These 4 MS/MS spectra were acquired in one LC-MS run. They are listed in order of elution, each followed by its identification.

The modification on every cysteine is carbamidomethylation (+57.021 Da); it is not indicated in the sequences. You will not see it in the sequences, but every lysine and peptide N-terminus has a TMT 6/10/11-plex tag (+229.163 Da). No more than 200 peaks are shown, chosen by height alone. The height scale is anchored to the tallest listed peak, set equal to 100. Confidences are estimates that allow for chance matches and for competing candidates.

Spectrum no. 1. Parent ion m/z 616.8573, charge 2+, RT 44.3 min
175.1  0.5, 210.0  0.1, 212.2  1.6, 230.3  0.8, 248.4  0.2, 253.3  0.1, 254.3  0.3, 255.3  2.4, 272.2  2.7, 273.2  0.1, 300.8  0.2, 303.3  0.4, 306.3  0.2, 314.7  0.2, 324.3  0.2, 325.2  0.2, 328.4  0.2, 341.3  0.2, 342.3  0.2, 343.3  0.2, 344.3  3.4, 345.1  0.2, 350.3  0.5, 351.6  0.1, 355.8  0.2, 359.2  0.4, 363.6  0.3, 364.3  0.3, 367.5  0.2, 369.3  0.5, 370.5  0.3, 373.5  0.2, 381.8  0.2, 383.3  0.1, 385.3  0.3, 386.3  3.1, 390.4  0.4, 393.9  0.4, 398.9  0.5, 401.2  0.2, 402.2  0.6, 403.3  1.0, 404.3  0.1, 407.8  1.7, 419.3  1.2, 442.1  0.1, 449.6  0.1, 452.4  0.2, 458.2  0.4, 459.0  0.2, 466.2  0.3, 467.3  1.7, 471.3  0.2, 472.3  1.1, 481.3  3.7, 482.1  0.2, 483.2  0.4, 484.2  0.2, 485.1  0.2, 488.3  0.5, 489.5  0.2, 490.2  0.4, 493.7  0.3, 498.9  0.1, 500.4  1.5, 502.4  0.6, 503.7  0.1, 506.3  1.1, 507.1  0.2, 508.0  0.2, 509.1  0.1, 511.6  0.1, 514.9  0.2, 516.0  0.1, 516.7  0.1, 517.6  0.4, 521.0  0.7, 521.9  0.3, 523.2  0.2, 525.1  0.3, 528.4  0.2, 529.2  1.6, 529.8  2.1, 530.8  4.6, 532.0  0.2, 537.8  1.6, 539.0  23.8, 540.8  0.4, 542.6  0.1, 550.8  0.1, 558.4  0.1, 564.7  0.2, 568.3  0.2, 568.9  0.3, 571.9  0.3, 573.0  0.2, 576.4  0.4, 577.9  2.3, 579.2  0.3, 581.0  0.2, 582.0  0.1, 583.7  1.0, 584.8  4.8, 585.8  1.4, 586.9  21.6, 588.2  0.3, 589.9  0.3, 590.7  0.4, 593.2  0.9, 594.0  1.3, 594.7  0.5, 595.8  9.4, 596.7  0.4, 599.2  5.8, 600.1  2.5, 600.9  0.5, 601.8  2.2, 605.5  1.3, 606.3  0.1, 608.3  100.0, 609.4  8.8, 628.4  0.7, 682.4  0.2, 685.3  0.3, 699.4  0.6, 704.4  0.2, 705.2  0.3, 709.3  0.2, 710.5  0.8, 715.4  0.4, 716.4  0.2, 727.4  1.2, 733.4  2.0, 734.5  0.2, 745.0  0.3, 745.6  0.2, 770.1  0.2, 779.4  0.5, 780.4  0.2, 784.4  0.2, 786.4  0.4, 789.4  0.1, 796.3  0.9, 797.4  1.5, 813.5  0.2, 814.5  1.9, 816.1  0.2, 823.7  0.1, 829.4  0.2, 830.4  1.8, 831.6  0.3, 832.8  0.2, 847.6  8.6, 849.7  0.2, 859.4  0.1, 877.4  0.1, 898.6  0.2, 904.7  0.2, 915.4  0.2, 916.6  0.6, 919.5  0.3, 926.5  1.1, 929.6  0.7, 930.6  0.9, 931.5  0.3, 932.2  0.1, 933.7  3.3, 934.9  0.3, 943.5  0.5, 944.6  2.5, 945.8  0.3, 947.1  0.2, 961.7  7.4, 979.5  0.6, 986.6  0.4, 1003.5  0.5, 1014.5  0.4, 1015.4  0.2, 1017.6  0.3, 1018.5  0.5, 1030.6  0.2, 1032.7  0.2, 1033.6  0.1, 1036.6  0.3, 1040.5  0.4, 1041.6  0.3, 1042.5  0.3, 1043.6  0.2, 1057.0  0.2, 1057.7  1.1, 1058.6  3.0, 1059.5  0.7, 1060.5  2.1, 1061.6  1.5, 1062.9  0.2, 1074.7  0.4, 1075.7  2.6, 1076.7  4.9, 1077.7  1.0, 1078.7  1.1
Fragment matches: 255.3 y2-17 | 272.2 y2 | 386.3 b1 | 481.3 b6(2+) | 529.8 b7(2+) | 608.3 parent-18(2+) | 733.4 y6 | 734.5 y6 13C | 847.6 y7 | 933.7 a6 | 944.6 b6-17 | 945.8 b6-17 13C | 961.7 b6 | 1058.6 b7 | 1059.5 b7 13C
Peptide call: RNQVSFPR (firm, 99%)
Modifications: only the fixed ones
Precursor error: +1.0 ppm
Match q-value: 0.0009
From protein: Ribosomal protein L15 (PAPYR_7334, A0ABQ8UDB3)
Species: Paratrimastix pyriformis

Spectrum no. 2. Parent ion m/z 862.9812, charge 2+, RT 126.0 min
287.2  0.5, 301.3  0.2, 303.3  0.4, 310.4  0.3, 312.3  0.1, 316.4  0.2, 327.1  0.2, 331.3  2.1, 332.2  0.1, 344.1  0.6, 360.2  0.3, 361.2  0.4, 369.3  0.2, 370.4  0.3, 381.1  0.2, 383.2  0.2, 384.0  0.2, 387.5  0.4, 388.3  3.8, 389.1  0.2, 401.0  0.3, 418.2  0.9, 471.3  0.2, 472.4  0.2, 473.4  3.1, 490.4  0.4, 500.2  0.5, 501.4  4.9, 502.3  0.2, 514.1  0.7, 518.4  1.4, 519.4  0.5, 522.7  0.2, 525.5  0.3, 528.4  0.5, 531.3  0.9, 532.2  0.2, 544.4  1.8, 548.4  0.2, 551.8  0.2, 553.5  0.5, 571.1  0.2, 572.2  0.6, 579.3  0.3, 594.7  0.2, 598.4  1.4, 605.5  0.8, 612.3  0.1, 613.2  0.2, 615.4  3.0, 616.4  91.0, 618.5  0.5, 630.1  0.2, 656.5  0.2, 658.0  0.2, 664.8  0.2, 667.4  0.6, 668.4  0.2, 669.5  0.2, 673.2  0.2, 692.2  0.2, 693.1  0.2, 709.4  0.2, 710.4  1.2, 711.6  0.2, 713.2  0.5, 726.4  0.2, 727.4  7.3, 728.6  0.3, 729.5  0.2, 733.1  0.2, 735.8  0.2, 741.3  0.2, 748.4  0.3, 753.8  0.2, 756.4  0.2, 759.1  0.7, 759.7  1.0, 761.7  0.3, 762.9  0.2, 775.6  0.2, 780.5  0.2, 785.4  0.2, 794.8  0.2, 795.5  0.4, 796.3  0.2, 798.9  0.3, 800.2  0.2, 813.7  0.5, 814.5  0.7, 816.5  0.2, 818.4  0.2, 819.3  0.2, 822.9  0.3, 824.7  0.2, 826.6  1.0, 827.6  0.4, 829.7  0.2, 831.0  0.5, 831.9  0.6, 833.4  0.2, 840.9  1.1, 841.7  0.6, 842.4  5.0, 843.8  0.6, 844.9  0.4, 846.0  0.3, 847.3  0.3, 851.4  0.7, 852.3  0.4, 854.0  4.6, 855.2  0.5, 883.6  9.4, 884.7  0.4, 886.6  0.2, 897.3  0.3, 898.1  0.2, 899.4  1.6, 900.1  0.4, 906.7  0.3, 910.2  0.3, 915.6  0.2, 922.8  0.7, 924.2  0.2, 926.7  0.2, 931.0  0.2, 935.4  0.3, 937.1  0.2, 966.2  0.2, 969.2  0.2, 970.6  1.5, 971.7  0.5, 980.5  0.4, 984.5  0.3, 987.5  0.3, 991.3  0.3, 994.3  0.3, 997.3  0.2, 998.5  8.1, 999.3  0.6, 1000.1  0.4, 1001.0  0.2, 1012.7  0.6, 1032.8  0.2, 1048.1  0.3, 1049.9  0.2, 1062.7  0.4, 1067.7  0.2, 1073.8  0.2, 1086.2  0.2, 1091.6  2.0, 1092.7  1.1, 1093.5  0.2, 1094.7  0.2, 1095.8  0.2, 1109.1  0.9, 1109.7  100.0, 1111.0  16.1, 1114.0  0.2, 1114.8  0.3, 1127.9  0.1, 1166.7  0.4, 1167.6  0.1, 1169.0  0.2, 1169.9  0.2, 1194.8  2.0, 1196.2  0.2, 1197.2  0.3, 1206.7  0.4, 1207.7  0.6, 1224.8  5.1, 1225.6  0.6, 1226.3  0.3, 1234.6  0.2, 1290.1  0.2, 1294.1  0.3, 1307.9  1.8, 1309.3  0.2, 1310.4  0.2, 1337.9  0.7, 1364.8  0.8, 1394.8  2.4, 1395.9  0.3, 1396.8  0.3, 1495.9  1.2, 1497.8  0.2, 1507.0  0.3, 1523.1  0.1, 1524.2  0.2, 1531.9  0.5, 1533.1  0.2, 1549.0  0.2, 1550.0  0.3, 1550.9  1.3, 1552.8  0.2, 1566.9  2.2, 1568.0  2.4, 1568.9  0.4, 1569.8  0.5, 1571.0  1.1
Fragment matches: 331.3 b1 | 388.3 b2 | 473.4 a3 | 501.4 b3 | 502.3 b3 13C | 616.4 b4 | 727.4 y6 | 842.4 b6 | 854.0 parent-18(2+) | 883.6 y8 | 884.7 y8 13C | 998.5 b8 | 1109.7 y10 | 1224.8 y11 | 1394.8 y13 | 1395.9 y13 13C
Peptide call: TGIDPEGVPVIGWR (firm, 99%)
Modifications: only the fixed ones
Precursor error: +1.1 ppm
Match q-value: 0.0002

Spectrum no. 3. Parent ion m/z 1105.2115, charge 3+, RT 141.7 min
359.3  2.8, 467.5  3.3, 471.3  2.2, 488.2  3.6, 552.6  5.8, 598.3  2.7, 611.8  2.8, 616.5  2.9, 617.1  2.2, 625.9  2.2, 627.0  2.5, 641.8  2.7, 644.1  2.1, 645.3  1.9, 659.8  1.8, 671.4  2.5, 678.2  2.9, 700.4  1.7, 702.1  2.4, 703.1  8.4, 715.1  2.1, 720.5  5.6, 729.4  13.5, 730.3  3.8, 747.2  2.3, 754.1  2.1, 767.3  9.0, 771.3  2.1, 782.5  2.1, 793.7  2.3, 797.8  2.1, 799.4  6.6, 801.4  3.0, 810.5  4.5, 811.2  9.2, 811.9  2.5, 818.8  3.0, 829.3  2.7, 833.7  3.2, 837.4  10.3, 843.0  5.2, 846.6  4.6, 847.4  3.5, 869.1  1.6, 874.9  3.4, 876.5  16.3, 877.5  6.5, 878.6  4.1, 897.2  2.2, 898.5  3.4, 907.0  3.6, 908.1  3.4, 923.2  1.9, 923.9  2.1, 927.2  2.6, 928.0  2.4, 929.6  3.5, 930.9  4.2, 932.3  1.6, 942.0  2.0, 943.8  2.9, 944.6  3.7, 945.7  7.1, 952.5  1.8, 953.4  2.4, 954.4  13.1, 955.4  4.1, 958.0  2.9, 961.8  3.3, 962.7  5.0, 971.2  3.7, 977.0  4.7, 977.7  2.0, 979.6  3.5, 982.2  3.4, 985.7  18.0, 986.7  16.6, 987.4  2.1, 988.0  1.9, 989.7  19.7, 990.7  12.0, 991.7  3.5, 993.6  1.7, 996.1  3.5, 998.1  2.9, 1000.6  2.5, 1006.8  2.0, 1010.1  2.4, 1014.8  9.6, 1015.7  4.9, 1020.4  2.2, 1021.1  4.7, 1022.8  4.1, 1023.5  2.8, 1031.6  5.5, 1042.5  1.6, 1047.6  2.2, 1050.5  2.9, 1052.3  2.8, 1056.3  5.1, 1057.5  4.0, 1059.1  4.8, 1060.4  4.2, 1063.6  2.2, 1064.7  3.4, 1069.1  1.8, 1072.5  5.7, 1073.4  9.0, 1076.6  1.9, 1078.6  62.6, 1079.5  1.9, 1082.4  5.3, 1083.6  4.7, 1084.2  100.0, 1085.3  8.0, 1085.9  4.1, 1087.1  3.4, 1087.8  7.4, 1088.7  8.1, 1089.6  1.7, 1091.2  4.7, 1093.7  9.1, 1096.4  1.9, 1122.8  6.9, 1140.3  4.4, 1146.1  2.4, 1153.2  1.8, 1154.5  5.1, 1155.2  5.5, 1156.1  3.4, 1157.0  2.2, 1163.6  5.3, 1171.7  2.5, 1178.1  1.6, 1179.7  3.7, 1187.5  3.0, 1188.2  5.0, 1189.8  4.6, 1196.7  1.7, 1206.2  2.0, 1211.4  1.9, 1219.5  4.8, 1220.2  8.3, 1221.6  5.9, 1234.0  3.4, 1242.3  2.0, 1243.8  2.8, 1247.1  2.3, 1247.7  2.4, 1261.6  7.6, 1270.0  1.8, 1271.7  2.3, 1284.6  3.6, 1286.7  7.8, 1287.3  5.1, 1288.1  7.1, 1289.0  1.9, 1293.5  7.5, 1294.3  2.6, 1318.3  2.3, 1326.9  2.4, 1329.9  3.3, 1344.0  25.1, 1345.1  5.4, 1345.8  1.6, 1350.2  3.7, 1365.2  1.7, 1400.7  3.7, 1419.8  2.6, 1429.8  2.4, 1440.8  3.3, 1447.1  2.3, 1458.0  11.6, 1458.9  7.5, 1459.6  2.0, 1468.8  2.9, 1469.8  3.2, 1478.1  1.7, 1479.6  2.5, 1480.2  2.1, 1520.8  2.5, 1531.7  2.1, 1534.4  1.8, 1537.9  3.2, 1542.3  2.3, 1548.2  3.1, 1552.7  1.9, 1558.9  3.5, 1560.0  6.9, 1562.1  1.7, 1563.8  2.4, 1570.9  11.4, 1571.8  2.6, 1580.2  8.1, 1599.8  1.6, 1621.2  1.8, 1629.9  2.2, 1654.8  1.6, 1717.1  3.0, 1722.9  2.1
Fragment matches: 616.5 y5 | 729.4 y6 or y13(2+) | 876.5 y7 | 877.5 y7 13C | 989.7 y8 | 990.7 y8 13C | 1014.8 b15(2+) | 1088.7 y9 | 1089.6 y9 13C | 1093.7 a6 | 1189.8 y10 | 1344.0 y12 | 1345.1 y12 13C | 1458.0 y13 | 1458.9 y13 13C | 1468.8 b9 | 1469.8 b9 13C | 1558.9 y14 | 1629.9 y15
Peptide call: ERYPWCEM[Oxidation]AESATNGPTVLFLQELAR (firm, 99%)
Modifications: oxidation on M8
Precursor error: +0.5 ppm
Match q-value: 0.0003
From protein: Beta-alanine synthase (PAPYR_7641, A0ABQ8UCJ0)
Species: Paratrimastix pyriformis

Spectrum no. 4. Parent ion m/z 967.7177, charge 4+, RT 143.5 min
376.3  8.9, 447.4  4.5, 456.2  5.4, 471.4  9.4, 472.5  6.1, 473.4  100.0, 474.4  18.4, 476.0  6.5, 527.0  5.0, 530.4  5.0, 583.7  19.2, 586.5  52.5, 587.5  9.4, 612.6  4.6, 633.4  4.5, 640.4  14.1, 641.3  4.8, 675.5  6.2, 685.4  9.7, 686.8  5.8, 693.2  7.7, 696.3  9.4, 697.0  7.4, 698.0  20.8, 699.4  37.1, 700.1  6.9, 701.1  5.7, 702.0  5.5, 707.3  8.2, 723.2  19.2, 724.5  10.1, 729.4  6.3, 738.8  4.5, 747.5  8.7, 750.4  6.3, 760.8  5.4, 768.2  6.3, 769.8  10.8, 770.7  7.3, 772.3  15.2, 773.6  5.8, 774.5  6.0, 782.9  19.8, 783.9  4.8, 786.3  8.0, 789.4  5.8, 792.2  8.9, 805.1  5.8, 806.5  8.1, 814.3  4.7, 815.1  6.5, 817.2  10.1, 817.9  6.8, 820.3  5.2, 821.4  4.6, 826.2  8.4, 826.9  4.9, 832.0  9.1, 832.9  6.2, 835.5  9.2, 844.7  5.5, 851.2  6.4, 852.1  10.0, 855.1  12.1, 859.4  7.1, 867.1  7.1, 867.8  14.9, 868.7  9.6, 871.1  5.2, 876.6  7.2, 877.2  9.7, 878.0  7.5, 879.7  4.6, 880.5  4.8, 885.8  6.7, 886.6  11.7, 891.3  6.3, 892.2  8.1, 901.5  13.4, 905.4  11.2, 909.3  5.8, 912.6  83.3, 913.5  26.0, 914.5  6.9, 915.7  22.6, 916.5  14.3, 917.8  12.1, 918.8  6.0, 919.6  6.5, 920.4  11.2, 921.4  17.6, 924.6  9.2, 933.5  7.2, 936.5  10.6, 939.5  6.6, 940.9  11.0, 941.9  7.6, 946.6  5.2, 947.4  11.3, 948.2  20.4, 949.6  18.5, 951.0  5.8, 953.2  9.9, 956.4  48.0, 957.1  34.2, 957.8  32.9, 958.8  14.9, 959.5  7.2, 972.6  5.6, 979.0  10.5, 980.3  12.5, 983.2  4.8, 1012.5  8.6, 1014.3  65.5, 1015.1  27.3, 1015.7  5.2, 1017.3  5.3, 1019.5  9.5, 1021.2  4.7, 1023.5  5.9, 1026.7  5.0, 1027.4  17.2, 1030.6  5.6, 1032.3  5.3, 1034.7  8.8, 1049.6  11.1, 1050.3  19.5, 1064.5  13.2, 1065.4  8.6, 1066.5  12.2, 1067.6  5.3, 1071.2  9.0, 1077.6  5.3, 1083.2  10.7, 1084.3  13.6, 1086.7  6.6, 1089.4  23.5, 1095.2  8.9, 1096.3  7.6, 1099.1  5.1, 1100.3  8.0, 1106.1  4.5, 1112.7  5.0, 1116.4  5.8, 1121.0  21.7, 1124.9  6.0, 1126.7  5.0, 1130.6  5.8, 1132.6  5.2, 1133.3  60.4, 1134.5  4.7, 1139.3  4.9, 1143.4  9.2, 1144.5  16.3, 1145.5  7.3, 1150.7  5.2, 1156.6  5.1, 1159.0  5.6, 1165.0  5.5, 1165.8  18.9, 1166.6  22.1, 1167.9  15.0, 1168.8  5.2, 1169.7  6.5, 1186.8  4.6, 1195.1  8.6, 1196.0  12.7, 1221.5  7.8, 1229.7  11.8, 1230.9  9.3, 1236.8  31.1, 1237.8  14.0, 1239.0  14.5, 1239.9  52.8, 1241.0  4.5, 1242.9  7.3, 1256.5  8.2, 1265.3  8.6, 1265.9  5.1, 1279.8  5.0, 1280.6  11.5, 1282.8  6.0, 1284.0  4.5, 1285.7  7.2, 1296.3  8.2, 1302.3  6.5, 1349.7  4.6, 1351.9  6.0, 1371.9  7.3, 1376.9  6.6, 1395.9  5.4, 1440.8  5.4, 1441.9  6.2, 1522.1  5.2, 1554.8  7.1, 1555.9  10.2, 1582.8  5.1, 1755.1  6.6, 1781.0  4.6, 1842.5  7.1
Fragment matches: 376.3 y1 | 473.4 y2 | 474.4 y2 13C | 586.5 y3 | 587.5 y3 13C | 685.4 y4 | 723.2 b4 | 820.3 b5 | 912.6 b15-18(2+) | 921.4 b15(2+) | 956.4 y15(2+) | 979.0 b16(2+) | 1014.3 y16(2+) | 1019.5 b7 | 1027.4 b17(2+) | 1049.6 y17(2+) | 1084.3 b18(2+) | 1100.3 y18(2+) | 1165.8 b19(2+) | 1166.6 b8 | 1239.0 b20(2+) | 1582.8 b12
Peptide call: FCADPQAM[Oxidation]IDSTSTADPIYFSPSCSTSVLPK (firm, 99%)
Modifications: oxidation on M8
Precursor error: -1.1 ppm
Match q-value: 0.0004
From protein: Narbonolide/10-deoxymethynolide synthase PikA1 (PAPYR_8948, A0ABQ8U9J5)
Species: Paratrimastix pyriformis

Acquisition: Species sampled: Paratrimastix pyriformis. Sample details: material: cells; tmt channels: differential centrifugation subcellular fractions (LOPIT). The enzyme used for digestion was trypsin. Fragmentation was carried out by CID, with Orbitrap Fusion as the instrument. The fragment scans are low resolution (about ±0.5 m/z).